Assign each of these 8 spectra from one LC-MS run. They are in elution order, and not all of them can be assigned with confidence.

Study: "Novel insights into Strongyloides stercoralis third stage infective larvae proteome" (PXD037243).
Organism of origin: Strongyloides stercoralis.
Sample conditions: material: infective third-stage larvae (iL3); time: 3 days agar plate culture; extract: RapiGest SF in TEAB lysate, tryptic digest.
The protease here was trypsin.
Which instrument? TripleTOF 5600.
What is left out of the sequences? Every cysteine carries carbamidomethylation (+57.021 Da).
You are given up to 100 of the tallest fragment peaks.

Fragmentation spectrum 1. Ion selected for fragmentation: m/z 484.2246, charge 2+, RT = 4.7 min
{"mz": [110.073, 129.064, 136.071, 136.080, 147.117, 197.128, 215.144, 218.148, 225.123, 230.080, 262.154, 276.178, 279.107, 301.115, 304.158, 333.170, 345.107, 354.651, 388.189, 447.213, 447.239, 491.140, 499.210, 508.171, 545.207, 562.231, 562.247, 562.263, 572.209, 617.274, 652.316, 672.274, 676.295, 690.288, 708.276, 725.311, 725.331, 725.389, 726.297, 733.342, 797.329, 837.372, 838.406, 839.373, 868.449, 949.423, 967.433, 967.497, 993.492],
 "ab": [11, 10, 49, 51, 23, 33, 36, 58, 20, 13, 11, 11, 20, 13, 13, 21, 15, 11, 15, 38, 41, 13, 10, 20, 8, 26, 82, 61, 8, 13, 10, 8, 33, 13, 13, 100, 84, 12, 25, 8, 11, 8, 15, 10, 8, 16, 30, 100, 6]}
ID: ELYDNDAK
Assignment confidence: 95%
Modifications: none
Formula: C41H62N10O17
Matched intensity: 34%
Cleavages seen: 6 of 7
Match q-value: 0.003
Annotation:
218.148 → y2
225.123 → b2-18
301.115 → int. NDA
333.170 → y3
354.651 → y6-17^2
388.189 → b3-18
447.213 → y4
545.207 → y5-17
562.247 → y5
708.276 → y6-17
725.311 → y6
838.406 → y7
967.433 → precursor

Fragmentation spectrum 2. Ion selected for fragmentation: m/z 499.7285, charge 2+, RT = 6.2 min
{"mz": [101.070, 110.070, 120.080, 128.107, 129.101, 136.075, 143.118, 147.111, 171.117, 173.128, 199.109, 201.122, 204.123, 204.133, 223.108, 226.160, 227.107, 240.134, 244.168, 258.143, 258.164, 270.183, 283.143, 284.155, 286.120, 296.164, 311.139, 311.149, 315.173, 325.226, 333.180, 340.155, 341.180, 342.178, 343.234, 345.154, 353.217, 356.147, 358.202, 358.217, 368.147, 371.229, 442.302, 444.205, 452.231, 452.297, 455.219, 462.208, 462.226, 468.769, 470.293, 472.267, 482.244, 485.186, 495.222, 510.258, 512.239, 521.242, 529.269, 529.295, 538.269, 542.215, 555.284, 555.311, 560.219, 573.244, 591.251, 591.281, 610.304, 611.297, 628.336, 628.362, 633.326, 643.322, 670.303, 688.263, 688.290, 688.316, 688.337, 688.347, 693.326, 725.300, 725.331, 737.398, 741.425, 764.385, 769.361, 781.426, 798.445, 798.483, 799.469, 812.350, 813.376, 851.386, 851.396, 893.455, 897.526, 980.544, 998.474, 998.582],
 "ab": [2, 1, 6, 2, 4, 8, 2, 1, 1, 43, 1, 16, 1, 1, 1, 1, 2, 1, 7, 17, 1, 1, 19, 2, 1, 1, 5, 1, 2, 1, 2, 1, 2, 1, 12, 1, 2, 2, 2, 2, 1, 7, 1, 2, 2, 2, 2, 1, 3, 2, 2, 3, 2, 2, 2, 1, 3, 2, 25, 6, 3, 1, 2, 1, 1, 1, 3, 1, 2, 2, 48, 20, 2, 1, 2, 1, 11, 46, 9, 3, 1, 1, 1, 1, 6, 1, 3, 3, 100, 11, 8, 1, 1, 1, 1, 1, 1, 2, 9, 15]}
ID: FYPEEEGK
Assignment confidence: 95%
Modifications: none
Formula: C46H63N9O16
Matched intensity: 18%
Cleavages seen: 7 of 7
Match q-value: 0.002
Annotation:
120.080 → F immonium
129.101 → y1-18
136.075 → Y immonium
147.111 → y1
204.133 → y2
283.143 → a2
311.139 → b2
333.180 → y3
444.205 → y4-18
462.226 → y4
573.244 → y5-18
591.251 → y5
670.303 → y6-18
688.316 → y6
851.386 → y7
Probably co-isolated: TVGIVGNNPK (2+, m/z 499.79): b2 201.122, y2 244.168, b3 258.143, b4 371.229, y5 529.269, y7 741.425, y8 798.445

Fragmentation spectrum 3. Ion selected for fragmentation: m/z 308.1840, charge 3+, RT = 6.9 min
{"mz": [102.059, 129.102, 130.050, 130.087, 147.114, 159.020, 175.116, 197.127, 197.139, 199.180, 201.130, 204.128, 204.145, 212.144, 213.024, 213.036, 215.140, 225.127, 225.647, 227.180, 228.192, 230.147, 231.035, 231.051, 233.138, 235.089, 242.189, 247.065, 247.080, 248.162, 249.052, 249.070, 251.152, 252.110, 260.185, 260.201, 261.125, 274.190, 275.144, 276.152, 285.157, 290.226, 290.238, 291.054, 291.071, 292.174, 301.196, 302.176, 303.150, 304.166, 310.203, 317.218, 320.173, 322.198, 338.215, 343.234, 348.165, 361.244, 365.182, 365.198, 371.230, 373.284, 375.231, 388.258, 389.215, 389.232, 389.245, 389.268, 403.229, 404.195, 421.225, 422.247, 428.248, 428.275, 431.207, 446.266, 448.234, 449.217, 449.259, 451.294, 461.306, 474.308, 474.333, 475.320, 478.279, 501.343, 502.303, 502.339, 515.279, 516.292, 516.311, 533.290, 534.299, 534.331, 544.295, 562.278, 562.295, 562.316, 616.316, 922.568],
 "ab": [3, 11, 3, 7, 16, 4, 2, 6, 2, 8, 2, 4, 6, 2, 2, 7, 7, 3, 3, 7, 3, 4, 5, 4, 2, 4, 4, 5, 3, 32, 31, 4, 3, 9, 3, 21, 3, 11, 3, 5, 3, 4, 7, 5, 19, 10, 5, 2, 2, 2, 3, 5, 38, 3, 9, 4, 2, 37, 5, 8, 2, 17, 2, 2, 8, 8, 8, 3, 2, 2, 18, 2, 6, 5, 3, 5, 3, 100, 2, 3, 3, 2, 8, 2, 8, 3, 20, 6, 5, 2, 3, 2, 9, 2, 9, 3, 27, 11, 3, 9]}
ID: RYELLTK
Assignment confidence: 85%
Other possibilities: none of these, probability 15%
Modifications: none
Formula: C42H71N11O12
Matched intensity: 43%
Cleavages seen: 5 of 6
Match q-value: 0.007
Annotation:
129.102 → y1-18
130.087 → y1-17
147.114 → y1
215.140 → int. LT
230.147 → y2-18
248.162 → y2
292.174 → a2
302.176 → precursor-18^3
303.150 → b2-17
320.173 → b2
343.234 → y3-18
361.244 → y3
421.225 → a3
431.207 → b3-18
449.217 → b3
474.333 → y4
544.295 → b4-18
562.295 → b4

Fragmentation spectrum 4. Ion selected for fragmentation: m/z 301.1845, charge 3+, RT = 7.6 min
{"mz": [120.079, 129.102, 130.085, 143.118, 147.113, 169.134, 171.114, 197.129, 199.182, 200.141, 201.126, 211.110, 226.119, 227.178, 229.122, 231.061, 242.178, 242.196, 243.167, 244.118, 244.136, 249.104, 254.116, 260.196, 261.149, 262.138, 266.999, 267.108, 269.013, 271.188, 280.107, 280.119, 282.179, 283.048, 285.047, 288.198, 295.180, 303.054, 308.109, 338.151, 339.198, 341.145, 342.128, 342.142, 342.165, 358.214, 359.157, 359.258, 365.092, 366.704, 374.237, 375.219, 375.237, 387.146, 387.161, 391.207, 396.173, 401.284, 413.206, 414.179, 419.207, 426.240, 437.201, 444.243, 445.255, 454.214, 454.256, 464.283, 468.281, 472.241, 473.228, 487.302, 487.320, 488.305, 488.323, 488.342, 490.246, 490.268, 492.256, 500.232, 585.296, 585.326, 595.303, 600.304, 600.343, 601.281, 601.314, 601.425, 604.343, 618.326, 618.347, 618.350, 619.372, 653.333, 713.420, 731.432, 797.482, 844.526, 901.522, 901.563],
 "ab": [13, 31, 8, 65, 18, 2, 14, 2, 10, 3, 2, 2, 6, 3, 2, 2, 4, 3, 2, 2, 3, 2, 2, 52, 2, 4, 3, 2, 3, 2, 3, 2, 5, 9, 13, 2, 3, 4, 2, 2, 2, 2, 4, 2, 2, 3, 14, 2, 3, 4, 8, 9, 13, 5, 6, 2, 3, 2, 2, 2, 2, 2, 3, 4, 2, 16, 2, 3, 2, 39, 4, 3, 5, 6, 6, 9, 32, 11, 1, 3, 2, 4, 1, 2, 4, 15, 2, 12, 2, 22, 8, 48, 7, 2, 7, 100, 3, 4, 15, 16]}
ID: GLIKDDLK
Assignment confidence: 99%
Modifications: none
Formula: C40H72N10O13
Matched intensity: 50%
Cleavages seen: 7 of 7
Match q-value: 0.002
Annotation:
129.102 → y1-18
130.085 → y1-17
143.118 → a2
147.113 → y1
171.114 → b2
231.061 → int. DD
243.167 → y2-17
260.196 → y2
295.180 → precursor-18^3
359.157 → int. KDD
375.219 → y3
472.241 → y4-18
473.228 → y4-17
490.246 → y4
600.343 → y5-18
601.314 → y5-17
618.347 → y5
713.420 → y6-18
731.432 → y6
844.526 → y7

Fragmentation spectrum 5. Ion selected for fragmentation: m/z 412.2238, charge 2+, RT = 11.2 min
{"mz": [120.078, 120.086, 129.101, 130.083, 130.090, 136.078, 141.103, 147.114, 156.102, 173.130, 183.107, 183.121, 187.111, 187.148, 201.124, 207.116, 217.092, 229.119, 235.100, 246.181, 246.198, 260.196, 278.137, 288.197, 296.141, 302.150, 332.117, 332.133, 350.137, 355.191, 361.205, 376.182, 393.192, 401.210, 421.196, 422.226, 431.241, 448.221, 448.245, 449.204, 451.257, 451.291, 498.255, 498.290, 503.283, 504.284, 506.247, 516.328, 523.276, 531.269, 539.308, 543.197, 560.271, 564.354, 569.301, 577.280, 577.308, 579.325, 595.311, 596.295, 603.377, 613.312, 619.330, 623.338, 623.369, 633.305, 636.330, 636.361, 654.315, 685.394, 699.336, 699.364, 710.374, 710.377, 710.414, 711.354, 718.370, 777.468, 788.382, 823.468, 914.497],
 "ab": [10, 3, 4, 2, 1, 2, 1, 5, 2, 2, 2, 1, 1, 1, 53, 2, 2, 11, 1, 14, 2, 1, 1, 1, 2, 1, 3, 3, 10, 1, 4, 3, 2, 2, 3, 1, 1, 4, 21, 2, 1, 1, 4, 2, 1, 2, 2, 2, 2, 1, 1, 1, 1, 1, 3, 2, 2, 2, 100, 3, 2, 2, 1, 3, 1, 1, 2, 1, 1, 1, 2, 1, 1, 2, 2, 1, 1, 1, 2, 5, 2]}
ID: no reliable match

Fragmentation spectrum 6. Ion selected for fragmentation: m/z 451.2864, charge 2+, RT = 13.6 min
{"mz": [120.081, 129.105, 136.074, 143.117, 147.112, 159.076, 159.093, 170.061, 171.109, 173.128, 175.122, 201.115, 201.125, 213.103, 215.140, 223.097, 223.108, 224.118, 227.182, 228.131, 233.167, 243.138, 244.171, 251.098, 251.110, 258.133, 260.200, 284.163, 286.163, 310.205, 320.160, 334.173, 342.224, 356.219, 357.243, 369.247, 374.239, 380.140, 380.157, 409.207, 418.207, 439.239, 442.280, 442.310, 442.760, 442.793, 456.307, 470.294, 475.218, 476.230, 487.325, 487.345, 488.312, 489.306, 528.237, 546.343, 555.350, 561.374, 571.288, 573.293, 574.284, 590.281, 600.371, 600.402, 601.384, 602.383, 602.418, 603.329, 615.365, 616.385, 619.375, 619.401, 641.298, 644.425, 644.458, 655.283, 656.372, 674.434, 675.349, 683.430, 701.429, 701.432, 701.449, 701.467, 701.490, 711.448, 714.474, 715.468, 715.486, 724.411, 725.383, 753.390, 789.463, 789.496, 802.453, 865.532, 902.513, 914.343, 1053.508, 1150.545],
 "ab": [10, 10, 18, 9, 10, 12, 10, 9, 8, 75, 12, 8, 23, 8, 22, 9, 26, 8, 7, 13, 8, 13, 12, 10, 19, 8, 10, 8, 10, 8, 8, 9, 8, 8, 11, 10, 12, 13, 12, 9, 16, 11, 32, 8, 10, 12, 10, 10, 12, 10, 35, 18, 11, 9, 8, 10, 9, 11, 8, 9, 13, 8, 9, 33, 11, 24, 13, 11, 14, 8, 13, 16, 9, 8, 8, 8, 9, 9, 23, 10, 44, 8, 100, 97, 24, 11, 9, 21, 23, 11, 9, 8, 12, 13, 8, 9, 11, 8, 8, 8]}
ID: SLTILNLK
Assignment confidence: 85%
Other possibilities: none of these, probability 15%
Modifications: none
Formula: C41H76N10O12
Matched intensity: 24%
Cleavages seen: 6 of 7
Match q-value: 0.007
Annotation:
147.112 → y1
173.128 → a2
201.125 → b2
260.200 → y2
284.163 → b3-18
342.224 → y6-18^2
374.239 → y3
442.280 → precursor-18^2
470.294 → y4-17
487.325 → y4
600.402 → y5
701.449 → y6

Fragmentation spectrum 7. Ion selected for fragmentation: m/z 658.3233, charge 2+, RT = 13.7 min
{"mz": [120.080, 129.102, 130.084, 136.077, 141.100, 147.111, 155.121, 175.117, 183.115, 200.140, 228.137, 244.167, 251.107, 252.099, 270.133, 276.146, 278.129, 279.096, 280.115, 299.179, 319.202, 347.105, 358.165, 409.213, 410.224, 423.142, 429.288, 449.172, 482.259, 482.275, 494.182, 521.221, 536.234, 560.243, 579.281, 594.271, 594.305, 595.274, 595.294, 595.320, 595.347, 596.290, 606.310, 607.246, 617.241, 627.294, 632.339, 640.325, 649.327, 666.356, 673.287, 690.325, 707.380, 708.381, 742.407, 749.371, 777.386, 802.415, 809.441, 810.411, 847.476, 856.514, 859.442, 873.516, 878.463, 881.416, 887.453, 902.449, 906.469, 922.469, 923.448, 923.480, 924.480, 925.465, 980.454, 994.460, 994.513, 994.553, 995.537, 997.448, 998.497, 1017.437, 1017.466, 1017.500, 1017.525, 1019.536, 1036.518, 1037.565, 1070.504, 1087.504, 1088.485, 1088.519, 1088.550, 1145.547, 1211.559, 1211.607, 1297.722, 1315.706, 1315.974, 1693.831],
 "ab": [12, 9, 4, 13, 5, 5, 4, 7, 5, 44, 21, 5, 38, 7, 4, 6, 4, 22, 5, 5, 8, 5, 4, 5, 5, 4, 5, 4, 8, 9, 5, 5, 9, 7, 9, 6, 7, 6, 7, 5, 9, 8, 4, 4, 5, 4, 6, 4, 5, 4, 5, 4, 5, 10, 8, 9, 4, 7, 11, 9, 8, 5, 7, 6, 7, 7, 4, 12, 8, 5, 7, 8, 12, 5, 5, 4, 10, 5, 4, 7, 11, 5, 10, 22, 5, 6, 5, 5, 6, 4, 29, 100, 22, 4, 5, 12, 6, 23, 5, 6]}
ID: NIADCFLYTAK
Assignment confidence: 99%
Modifications: only the fixed ones
Formula: C59H90N14O18S
Matched intensity: 32%
Cleavages seen: 8 of 10
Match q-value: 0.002
Annotation:
120.080 → F immonium
129.102 → y1-18
130.084 → y1-17
136.077 → Y immonium
147.111 → y1
200.140 → a2
228.137 → b2
319.202 → y3
347.105 → int. ADC
482.259 → y4
595.347 → y5
649.327 → precursor-18^2
742.407 → y6
902.449 → y7
997.448 → b8
1017.466 → y8
1070.504 → y9-18
1088.519 → y9

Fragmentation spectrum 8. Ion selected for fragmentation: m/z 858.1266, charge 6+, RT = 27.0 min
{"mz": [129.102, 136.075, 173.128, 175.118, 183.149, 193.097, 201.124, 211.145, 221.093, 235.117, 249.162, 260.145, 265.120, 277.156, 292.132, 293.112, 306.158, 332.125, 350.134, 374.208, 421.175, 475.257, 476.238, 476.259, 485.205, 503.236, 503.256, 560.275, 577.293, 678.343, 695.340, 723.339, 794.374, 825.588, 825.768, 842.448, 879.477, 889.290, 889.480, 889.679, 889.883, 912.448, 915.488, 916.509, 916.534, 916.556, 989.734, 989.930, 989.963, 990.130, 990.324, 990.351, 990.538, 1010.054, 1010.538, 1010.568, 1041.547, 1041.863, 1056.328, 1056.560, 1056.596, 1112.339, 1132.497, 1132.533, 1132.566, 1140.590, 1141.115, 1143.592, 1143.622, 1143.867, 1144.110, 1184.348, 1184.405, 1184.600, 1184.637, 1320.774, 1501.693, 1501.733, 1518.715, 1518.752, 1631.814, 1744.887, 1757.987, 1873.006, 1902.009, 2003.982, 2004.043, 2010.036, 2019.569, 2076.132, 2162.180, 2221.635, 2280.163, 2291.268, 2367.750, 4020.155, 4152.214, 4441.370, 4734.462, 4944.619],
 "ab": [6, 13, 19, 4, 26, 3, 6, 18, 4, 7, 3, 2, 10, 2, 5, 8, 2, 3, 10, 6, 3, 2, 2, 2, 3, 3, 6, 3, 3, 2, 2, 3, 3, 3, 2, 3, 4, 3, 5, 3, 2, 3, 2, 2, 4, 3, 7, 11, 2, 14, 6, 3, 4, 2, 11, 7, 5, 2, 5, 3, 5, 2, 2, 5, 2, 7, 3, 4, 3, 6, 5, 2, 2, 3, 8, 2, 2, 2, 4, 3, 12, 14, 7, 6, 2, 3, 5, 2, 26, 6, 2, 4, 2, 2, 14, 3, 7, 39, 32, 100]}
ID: unidentified